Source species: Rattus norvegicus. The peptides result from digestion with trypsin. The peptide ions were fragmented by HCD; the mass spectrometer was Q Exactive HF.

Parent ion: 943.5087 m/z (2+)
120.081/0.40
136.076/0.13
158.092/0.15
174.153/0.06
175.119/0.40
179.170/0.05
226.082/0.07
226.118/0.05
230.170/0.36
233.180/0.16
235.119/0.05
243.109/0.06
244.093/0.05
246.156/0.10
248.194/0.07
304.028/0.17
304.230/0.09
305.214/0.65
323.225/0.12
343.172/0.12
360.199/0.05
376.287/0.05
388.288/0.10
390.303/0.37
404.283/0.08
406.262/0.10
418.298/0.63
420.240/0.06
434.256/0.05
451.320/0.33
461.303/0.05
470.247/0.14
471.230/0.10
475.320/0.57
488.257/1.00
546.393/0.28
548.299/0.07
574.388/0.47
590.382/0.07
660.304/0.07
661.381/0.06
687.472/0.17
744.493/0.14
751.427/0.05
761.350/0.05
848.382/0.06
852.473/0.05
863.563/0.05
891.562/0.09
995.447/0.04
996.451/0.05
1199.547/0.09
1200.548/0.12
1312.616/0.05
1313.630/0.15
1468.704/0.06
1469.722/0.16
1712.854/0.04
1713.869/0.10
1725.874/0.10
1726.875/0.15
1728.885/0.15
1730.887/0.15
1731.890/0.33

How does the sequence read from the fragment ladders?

In neutral form, the 2+ precursor at m/z 943.5087 has a mass of 1885.003 Da.

y ions: C-terminus first, starting mass water plus a proton (19.018):
y1 175.119: +156.101 = R
y2 246.156: +71.037 = A
y3 360.199: +114.043 = N
y4 488.257: +128.058 = Q
y6 660.304: +172.047 = tentatively D + G, order unknown
y7 761.350: +101.046 = T
y8 848.382: +87.032 = S
y9 995.447: +147.065 = F
y11 1199.547: +204.100 = tentatively F + G, order unknown
y12 1312.616: +113.069 = L/I
y 1468.704: +156.088 = tentatively R, or G + V, order unknown
Delta (MH+ - last y): 417.31 = L/I with the terminal +304.21

From a start of one proton (1.007), the b ions read from the N-terminal end:
b1 418.298: +417.291 = L/I with the terminal +304.21
b2 475.320: +57.022 = G
b3 574.388: +99.068 = V
b4 687.472: +113.084 = L/I
b5 744.493: +57.021 = G
b6 891.562: +147.069 = F

These singly charged ions give only part of the sequence: (tmtpro)-LGVLGFFST<gap 172.047>QNAR. Read L as L or I.

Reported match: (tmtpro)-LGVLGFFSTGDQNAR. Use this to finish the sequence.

Gap 172.047 -> GD (172.048)
Calculated mass 1885.002 Da; observed 1885.003 Da.

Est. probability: 0.99
Assignments: 175.119 = y1, 246.156 = y2, 360.199 = y3, 488.257 = y4, 660.304 = y6, 761.350 = y7, 848.382 = y8, 995.447 = y9, 1199.547 = y11, 1312.616 = y12, 1468.704 = y14, 418.298 = b1, 475.320 = b2, 574.388 = b3, 687.472 = b4, 744.493 = b5, 891.562 = b6, 158.092 = y1-NH3, 343.172 = y3-NH3, 470.247 = y4-H2O, 471.230 = y4-NH3, 390.303 = a1, 546.393 = a3, 863.563 = a6, 243.109 = int. QN, 244.093 = int. DQ, 120.081 = imm. F, 305.214 = cleaved tag, 996.451 = y9 isotope, 1200.548 = y11 isotope